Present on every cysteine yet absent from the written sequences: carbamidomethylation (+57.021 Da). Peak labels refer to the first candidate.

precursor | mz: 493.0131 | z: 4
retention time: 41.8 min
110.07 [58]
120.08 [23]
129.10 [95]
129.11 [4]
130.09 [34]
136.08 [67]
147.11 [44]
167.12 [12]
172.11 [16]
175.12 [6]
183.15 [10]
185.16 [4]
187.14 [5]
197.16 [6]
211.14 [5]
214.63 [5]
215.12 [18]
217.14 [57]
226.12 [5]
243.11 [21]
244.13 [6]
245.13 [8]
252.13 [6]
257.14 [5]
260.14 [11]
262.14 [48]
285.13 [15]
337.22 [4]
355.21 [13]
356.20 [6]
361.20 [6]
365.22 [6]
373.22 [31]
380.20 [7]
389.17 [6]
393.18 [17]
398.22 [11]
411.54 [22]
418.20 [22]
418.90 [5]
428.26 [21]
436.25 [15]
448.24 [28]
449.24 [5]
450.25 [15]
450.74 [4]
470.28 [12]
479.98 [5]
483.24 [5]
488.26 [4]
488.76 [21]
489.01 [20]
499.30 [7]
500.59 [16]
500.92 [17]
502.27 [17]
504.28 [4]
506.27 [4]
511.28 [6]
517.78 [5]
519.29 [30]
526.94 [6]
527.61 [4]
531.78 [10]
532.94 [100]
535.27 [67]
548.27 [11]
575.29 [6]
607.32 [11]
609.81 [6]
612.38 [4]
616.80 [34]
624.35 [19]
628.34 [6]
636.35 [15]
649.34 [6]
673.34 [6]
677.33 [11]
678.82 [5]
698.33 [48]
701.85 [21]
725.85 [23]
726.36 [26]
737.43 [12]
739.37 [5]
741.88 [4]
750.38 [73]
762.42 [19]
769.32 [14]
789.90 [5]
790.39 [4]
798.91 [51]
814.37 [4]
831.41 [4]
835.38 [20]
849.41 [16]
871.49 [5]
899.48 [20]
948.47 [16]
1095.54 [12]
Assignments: 110.07 is immonium H, 120.08 is immonium F, 129.10 is y1-H2O, 130.09 is y1-NH3, 136.08 is immonium Y, 147.11 is y1, 183.15 is int. IP-CO, 211.14 is int. IP, 243.11 is b2-NH3, 244.13 is y2-H2O, 252.13 is int. PPG, 257.14 is int. HF-CO, 260.14 is b2, 262.14 is y2, 285.13 is int. HF, 355.21 is b3-H2O, 356.20 is b3-NH3, 361.20 is y3, 365.22 is int. IPPG, 373.22 is b3, 389.17 is int. SSVD, 398.22 is int. IHF, 411.54 is y10^3, 418.20 is y7^2, 448.24 is y4, 449.24 is y11^3, 470.28 is b4, 488.76 is parent-NH3^4, 489.01 is parent-NH3^4+i, 500.59 is y13^3, 500.92 is y13^3+i, 511.28 is b9^2, 532.94 is y14^3, 535.27 is y5, 548.27 is y9^2, 607.32 is b6-NH3, 616.80 is y10^2, 624.35 is b6, 636.35 is b11^2, 649.34 is int. PPGIHF, 673.34 is y11^2, 698.33 is y6, 701.85 is y12^2, 737.43 is b7, 750.38 is y13^2, 789.90 is y14-H2O^2, 790.39 is y14-NH3^2, 798.91 is y14^2, 835.38 is y7, 948.47 is y8, 1095.54 is y9
Putative peptide: KMIPPGIHFLHYSSVDK
Certainty: 0.99
Other possibilities: none
Modified residues: none; Theoretical neutral mass: 1968.0291 Da; Mass error: -3.0 ppm; Share of listed intensity explained: 70%; Protein's organism: Homo sapiens; Precursor neutral mass: 1968.023 Da

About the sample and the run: Origin (species): Homo sapiens. Method used for fragmentation: HCD.